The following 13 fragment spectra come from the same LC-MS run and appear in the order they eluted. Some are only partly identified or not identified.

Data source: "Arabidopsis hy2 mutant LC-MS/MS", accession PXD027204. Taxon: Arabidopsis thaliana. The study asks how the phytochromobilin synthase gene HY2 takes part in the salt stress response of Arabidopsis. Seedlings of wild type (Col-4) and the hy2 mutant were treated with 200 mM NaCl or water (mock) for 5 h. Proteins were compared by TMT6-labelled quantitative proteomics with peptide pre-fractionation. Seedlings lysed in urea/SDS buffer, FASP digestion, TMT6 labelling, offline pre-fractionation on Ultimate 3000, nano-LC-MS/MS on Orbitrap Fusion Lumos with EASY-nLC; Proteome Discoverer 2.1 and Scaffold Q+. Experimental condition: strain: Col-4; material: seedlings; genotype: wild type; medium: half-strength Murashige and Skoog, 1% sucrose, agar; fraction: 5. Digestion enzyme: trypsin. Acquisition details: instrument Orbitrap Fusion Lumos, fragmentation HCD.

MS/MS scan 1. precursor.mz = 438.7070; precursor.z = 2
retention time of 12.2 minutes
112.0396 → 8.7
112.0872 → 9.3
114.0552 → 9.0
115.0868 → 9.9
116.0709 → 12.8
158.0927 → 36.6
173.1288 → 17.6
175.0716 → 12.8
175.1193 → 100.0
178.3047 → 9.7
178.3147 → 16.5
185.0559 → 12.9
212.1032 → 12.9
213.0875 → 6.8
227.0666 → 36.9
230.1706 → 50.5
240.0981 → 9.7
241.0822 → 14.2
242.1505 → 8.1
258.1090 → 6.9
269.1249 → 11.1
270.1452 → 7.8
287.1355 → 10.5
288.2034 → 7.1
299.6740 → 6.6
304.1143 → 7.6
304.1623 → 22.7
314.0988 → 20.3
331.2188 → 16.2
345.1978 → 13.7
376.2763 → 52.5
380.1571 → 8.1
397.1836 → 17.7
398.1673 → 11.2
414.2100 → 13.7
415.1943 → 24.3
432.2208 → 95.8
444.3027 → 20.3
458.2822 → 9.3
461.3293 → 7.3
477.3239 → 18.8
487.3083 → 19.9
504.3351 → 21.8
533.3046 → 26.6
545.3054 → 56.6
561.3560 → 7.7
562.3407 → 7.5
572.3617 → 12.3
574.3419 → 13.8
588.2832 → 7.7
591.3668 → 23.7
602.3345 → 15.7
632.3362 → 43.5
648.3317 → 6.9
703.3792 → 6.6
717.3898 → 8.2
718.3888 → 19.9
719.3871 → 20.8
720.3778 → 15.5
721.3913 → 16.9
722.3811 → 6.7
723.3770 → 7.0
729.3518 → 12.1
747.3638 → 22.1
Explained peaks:
- y1 +R, 175.1193
- y2 +E, 304.1623
- y3 +Q, 432.2208
- y4 +I, 545.3054
- y5 +S, 632.3362
- y6 +D, 747.3638
- y1-NH3, 158.0927
- y2-NH3, 287.1355
- y3-H2O, 414.2100
- y3-NH3, 415.1943
- y6-H2O, 729.3518
- b2-H2O, 227.0666
- b3-H2O, 314.0988
- a3, 304.1143
- internal QE-H2O, 240.0981
- internal IQ, 242.1505
- internal QE, 258.1090
- Imm-R-NH3, 112.0872
Likeliest peptide: (ac)-SDSIQER (confidence 99%)
Molecular formula: C34H57N11O16
Theoretical neutral mass: 875.3985 Da
Matched intensity: 45%
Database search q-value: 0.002

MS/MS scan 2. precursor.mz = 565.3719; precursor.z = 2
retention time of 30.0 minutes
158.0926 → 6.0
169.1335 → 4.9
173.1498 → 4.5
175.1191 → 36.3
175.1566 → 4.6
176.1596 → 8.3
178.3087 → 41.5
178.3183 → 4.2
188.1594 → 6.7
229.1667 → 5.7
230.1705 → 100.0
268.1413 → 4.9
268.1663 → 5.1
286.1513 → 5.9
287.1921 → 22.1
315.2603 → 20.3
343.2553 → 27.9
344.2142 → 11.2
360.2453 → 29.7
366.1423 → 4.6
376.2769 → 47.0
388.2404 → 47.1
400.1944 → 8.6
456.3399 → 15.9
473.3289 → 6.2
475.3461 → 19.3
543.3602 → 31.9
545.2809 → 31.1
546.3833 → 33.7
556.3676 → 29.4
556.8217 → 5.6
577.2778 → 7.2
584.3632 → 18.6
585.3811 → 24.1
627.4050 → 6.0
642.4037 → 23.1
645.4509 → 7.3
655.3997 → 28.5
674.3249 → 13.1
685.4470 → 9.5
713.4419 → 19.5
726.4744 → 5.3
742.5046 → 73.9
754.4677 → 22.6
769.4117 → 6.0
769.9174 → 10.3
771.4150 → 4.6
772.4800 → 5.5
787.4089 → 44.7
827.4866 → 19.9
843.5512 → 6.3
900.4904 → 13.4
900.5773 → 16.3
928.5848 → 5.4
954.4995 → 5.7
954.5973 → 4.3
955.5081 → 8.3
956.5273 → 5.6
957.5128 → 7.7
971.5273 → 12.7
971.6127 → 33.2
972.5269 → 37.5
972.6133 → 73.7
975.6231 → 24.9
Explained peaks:
- y1 +K(tmt), 376.2769
- y2 +V, 475.3461
- y3 +A, 546.3833
- y4 +V, 645.4509
- y5 +P, 742.5046
- y6 +T, 843.5512
- b1 +(tmt)-G, 287.1921
- b2 +T, 388.2404
- b4 +PV, 584.3632
- b5 +A, 655.3997
- b6 +V, 754.4677
- a2, 360.2453
- a5, 627.4050
- a6, 726.4744
- parent-H2O^2, 556.3676
- internal PVA, 268.1663
- whole tag, 230.1705
Likeliest peptide: (tmt)-GTPVAVK(tmt) (confidence 90%)
Molecular formula: C46[13C]8H94N10[15N]2O13
Theoretical neutral mass: 1128.7272 Da
Matched intensity: 41%
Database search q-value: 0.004
Likely co-fragmented peptide: (tmt)-ILEGANQR [z=2] - y1 175.1191, b2 456.3399, y5 545.2809, b3 585.3811, b4 642.4037, y6 674.3249, b5 713.4419, y7 787.4089, b6 827.4866

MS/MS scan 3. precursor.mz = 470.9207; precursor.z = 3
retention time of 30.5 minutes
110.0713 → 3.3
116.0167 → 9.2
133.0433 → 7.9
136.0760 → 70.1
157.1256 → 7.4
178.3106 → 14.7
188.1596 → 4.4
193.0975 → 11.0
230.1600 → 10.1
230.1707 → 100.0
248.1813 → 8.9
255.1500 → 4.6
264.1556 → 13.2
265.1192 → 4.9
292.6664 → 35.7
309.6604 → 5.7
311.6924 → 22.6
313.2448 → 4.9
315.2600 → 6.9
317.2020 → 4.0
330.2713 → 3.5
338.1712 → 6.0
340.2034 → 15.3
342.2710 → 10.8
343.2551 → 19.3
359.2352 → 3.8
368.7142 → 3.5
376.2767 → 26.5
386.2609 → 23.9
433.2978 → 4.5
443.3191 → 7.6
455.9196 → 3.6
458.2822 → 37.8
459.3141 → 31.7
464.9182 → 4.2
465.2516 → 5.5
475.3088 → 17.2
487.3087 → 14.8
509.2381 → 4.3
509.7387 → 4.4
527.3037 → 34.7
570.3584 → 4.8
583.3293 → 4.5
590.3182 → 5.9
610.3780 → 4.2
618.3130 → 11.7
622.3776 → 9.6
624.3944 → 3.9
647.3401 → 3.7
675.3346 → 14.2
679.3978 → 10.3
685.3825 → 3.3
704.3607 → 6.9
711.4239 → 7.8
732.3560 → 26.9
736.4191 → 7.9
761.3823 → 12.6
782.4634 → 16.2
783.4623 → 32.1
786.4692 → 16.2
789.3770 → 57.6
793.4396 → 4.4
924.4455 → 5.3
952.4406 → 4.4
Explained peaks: none made
Likeliest peptide: unknown

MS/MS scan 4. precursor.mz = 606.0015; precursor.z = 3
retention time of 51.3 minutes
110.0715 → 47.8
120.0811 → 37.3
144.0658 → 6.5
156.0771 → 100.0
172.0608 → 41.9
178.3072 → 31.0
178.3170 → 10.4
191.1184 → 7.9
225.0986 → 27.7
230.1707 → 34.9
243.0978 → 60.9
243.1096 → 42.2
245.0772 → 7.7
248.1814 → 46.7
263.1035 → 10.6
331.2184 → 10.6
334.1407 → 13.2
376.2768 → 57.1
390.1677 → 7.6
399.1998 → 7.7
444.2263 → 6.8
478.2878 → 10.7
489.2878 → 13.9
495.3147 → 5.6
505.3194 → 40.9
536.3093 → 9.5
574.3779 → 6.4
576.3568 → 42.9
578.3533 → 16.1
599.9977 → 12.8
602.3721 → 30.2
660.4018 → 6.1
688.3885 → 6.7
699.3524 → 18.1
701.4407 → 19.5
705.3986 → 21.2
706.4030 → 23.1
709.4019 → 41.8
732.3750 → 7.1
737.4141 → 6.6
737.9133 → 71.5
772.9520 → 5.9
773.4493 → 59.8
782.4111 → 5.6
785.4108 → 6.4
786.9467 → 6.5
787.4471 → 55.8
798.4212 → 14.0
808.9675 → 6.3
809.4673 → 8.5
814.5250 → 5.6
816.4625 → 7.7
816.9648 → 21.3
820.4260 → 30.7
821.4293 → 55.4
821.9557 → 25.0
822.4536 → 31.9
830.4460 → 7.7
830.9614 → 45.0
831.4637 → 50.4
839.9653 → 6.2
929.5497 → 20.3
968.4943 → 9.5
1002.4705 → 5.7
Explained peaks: none made
Likeliest peptide: unknown

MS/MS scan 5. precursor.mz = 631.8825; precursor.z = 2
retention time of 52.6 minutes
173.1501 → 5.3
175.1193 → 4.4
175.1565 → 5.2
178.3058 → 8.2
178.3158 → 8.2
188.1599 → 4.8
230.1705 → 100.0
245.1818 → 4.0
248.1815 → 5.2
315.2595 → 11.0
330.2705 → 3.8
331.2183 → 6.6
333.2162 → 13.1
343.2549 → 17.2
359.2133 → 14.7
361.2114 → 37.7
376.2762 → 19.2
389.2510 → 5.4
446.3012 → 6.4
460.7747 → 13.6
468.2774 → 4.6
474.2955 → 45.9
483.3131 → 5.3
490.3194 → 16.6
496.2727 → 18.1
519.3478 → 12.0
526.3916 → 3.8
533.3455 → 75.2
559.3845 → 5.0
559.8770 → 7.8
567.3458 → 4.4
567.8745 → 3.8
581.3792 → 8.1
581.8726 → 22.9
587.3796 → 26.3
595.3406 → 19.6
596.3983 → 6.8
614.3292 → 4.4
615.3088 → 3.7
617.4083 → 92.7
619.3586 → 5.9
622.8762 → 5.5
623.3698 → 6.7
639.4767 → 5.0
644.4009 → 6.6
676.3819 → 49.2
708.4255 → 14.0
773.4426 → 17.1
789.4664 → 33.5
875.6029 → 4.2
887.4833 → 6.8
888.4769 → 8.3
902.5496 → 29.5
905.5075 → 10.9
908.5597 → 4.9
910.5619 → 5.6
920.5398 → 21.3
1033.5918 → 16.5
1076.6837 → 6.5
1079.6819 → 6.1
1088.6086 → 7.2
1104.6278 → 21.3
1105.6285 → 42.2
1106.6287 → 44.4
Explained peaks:
- y1 +K(tmt), 376.2762
- y2 +N, 490.3194
- y3 +E, 619.3586
- y5 +GL, 789.4664
- y6 +I, 902.5496
- b1 +(tmt)-M, 361.2114
- b2 +I, 474.2955
- b4 +GL, 644.4009
- b5 +E, 773.4426
- b6 +N, 887.4833
- a1, 333.2162
- a2, 446.3012
- parent-H2O^2, 622.8762
- parent-NH3^2, 623.3698
- whole tag, 230.1705
Likeliest peptide: (tmt)-MIGLENK(tmt) (confidence 20%); (tmt)-MGILENK(tmt) (confidence 5%)
The peaks leave doubt about the order of one residue pair.

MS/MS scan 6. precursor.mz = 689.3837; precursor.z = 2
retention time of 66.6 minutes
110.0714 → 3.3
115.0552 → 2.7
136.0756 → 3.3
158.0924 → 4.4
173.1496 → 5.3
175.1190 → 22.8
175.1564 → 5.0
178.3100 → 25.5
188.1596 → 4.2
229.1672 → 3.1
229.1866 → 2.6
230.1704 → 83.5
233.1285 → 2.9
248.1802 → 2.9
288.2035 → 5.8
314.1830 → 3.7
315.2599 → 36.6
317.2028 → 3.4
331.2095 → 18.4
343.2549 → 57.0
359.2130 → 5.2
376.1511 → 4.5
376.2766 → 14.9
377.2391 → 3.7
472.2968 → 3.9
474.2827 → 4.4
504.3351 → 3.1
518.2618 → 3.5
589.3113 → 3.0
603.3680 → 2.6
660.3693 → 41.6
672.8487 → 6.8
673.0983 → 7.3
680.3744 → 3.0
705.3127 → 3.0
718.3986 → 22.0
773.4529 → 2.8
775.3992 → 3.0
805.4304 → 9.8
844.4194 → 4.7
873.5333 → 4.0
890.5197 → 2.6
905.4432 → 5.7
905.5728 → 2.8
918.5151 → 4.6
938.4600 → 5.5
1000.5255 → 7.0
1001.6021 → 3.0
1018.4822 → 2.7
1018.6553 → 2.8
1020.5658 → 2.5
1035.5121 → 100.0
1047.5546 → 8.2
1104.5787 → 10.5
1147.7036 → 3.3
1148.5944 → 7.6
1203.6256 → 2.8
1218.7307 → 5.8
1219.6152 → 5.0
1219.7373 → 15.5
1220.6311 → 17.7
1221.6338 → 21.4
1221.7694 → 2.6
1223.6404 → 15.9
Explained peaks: none made
Likeliest peptide: none found

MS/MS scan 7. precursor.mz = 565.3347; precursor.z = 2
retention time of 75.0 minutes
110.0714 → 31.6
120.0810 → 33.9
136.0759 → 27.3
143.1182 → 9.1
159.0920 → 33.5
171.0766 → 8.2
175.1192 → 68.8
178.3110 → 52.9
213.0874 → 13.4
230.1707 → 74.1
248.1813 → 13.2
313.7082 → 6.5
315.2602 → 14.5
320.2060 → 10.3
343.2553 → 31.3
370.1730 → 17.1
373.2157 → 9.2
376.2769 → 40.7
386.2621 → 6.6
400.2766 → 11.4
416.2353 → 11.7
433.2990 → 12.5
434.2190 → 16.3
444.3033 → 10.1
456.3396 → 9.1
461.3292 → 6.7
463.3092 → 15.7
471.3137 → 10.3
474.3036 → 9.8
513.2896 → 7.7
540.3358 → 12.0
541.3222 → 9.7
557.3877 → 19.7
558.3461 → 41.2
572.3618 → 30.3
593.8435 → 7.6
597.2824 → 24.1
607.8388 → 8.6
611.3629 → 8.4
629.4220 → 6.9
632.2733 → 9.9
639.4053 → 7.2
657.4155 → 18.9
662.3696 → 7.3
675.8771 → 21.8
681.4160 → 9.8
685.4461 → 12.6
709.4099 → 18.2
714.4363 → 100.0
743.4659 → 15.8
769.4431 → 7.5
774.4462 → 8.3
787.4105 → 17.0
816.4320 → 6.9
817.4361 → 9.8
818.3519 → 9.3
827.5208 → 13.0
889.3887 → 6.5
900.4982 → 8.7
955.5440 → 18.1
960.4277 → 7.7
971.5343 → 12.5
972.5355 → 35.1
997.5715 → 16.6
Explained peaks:
- y1 +R, 175.1192
- y6, 787.4105
- b1 +(tmt)-I, 343.2553
- b2 +L, 456.3396
- b3 +T, 557.3877
- b4 +W, 743.4659
- b6 +PD, 955.5440
- y3-NH3, 370.1730
- a1, 315.2602
- Imm-W, 159.0920
- whole tag, 230.1707
Likeliest peptide: (tmt)-ILTWPDR (confidence 70%)

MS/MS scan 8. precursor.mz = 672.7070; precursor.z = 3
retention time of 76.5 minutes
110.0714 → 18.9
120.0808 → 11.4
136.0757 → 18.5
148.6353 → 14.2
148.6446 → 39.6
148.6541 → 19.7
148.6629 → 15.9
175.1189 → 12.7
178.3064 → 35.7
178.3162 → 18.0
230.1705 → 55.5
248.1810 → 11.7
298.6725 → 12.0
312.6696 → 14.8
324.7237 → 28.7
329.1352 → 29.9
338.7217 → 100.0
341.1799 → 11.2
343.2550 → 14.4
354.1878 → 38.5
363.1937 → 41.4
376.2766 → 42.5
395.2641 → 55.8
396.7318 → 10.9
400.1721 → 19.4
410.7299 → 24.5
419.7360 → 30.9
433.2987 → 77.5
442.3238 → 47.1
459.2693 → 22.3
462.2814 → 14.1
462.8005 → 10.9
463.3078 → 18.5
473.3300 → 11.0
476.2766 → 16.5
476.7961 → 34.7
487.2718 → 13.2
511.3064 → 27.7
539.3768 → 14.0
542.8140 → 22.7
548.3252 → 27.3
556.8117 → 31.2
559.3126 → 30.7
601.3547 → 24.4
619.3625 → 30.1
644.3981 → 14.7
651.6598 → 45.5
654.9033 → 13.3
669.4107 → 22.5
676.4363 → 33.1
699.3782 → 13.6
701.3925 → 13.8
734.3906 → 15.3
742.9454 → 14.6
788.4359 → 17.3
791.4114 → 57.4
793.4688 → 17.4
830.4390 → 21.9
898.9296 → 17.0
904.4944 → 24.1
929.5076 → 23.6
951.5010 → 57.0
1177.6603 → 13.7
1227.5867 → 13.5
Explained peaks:
- y1 +K(tmt), 376.2766
- y2 +G, 433.2987
- b1 +(tmt)-L, 343.2550
- b2 +V, 442.3238
- b3 +P, 539.3768
- b4 +H, 676.4363
- b4^2, 338.7217
- b5^2 +L, 395.2641
- b6^2 +Y, 476.7961
- b7^2 +C(cam), 556.8117
- b10^2 +IGD, 699.3782
- y4-NH3, 601.3547
- Imm-H, 110.0714
- Imm-Y, 136.0757
- whole tag, 230.1705
Likeliest peptide: (tmt)-LVPHLYC(cam)IGDANGK(tmt) via the M+1 peak (confidence 85%)
Molecular formula: C85[13C]8H149N21[15N]2O24S
Theoretical neutral mass: 2014.1076 Da
Matched intensity: 35%

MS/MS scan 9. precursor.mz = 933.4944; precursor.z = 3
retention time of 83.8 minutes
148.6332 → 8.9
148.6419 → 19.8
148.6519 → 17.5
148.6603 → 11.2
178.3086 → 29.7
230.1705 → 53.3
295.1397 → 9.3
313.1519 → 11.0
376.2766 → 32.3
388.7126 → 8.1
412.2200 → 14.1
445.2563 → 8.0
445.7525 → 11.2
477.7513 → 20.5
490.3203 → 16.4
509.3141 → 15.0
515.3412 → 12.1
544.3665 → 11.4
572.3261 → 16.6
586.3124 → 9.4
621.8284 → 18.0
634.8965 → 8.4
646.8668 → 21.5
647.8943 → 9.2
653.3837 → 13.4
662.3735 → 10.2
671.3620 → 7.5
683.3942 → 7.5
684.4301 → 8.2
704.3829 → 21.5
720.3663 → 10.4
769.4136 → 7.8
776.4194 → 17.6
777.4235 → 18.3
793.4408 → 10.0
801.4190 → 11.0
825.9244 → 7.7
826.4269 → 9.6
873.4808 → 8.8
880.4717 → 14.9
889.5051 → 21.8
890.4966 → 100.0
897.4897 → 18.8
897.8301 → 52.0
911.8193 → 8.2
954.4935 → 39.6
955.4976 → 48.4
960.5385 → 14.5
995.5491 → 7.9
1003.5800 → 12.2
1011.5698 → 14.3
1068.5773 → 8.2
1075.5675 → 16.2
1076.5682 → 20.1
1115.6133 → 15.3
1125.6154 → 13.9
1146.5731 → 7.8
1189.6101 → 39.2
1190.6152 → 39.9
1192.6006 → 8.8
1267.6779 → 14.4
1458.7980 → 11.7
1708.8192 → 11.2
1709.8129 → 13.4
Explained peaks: none made
Likeliest peptide: none found

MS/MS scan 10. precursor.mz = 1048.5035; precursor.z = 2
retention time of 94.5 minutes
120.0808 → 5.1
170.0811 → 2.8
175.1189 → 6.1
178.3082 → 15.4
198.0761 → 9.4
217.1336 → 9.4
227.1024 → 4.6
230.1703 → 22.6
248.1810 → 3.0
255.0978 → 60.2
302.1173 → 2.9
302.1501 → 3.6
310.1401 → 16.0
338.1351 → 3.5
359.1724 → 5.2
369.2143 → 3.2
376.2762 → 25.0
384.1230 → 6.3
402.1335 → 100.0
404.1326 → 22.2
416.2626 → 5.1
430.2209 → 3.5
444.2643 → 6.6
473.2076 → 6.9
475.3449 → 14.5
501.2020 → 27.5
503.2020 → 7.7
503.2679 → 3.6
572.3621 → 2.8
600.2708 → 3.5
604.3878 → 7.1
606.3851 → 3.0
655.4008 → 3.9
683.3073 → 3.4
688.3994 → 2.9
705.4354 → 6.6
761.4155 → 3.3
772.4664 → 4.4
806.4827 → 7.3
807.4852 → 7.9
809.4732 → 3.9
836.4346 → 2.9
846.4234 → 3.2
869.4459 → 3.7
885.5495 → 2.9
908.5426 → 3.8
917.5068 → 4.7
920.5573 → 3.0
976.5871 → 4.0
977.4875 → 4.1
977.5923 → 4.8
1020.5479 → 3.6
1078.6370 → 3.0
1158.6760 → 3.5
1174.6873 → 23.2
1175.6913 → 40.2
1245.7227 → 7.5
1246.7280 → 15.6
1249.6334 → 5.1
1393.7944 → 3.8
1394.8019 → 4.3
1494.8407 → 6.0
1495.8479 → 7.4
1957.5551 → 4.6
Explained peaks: none made
Likeliest peptide: not identified

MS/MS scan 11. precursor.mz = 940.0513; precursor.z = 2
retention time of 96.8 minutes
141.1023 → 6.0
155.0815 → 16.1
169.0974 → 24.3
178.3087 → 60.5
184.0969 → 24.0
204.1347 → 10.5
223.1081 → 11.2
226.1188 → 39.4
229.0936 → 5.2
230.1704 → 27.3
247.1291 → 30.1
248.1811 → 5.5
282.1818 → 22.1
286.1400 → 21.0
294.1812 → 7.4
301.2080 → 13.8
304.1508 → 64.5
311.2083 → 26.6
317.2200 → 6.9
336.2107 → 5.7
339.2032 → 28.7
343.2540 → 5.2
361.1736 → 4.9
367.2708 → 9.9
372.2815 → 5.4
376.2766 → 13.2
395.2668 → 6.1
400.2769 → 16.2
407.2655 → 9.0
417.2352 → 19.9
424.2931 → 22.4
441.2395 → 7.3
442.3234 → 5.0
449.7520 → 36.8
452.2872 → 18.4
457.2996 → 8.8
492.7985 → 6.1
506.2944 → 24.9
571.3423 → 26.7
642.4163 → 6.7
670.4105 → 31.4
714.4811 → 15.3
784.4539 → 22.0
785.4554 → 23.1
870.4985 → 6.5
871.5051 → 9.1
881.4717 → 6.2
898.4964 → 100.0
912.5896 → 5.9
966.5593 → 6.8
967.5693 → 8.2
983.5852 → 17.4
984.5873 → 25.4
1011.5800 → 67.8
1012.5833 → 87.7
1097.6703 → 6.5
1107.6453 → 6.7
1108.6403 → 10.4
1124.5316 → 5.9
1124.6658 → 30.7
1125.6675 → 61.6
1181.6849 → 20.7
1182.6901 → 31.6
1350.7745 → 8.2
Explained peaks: none made
Likeliest peptide: unknown

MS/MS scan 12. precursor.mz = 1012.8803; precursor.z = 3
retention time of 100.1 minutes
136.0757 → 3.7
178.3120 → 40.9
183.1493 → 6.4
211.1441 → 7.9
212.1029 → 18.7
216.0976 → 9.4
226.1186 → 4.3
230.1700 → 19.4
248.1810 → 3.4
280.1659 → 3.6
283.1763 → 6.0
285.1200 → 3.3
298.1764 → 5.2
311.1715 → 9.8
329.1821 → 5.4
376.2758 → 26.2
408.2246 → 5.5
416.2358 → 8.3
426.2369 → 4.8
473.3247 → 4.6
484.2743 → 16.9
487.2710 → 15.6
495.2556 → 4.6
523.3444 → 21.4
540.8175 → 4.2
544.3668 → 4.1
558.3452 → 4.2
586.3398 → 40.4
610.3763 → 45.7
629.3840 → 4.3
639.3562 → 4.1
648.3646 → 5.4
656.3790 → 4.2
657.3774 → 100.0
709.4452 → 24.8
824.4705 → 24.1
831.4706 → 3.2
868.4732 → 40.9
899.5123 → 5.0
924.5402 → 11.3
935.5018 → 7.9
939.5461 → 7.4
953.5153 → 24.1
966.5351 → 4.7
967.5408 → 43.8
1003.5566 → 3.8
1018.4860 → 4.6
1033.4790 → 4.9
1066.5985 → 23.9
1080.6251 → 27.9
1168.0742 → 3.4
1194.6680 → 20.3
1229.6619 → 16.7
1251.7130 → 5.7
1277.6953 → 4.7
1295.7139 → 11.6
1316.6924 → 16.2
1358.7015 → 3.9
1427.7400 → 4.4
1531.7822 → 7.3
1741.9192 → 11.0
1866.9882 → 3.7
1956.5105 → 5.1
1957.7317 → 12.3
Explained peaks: none made
Likeliest peptide: not identified

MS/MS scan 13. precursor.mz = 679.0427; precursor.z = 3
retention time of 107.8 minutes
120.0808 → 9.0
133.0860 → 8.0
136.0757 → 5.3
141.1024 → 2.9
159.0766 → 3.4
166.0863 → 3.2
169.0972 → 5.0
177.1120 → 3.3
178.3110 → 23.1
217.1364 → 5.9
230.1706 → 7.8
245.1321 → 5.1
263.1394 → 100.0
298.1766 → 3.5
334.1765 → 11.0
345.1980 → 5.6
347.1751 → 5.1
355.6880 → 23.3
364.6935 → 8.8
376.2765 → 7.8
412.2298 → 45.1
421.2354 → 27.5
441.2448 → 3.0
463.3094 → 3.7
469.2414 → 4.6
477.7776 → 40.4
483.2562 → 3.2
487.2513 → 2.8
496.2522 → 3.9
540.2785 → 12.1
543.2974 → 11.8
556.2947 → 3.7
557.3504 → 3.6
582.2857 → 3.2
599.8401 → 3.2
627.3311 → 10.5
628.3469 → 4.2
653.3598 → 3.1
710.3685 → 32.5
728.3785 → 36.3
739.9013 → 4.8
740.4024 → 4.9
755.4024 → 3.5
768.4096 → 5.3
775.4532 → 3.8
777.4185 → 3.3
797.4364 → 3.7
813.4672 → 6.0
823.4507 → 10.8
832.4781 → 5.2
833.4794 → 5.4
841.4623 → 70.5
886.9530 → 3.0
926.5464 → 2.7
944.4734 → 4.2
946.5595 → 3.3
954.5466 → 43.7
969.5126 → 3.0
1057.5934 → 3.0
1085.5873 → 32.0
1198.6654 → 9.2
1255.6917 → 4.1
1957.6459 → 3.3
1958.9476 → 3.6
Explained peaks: none made
Likeliest peptide: unidentified